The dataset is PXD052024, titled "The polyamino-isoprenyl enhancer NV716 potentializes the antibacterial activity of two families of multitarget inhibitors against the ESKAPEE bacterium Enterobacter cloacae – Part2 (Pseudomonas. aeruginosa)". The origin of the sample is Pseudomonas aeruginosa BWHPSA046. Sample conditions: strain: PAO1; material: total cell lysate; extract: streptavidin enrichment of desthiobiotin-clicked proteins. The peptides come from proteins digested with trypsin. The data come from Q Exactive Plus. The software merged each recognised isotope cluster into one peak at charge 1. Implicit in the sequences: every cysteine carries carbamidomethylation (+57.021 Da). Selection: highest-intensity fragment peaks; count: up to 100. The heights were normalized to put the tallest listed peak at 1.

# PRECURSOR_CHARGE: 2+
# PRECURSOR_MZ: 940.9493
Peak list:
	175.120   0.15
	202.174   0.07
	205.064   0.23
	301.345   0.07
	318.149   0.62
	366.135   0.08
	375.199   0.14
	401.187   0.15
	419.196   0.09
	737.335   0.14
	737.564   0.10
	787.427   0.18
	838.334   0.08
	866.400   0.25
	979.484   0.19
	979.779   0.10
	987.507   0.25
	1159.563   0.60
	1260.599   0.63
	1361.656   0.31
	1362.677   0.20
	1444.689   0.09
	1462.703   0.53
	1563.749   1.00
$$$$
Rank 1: M[Oxidation]GITTTTGDAEGELLAER
Conf.: 99%
PTMs: oxidation on M1
Mass error: +0.4 ppm
Intensity explained: 79%
Species: Pseudomonas aeruginosa
Observed mass: 1879.884 Da
Ions assigned: 175.120 -> y1 | 205.064 -> b2 | 318.149 -> b3 | 375.199 -> y3 | 401.187 -> b4-H2O | 419.196 -> b4 | 787.427 -> y7 | 987.507 -> y9 | 1159.563 -> y11 | 1260.599 -> y12 | 1361.656 -> y13 | 1444.689 -> y14-H2O | 1462.703 -> y14 | 1563.749 -> y15